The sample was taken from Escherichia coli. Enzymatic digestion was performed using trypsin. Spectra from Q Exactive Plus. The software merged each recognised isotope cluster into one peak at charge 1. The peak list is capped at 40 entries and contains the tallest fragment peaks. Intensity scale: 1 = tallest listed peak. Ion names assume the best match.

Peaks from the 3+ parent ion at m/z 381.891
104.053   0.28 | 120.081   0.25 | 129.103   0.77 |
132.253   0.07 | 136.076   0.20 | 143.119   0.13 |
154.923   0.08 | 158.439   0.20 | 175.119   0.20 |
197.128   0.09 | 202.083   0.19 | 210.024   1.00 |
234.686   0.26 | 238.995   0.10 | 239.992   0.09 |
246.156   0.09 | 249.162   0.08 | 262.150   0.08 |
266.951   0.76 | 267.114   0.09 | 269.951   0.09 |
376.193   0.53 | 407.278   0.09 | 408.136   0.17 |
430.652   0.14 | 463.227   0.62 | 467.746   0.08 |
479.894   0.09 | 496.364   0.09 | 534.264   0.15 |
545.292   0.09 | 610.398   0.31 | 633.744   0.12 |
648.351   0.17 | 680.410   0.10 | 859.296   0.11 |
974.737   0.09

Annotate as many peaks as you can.
175.119 y1 | 262.150 y2 | 376.193 y3 | 463.227 y4 | 534.264 y5 | 496.364 b4 | 610.398 b5

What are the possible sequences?
LRLLNASNSR
Confidence: high
Runners-up: none found

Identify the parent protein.
Cell division protein FtsP (ftsP, P26648), residues 231 to 240.

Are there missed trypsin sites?
1 altogether: after R2.

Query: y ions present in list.
y1, y2, y3, y4 and y5.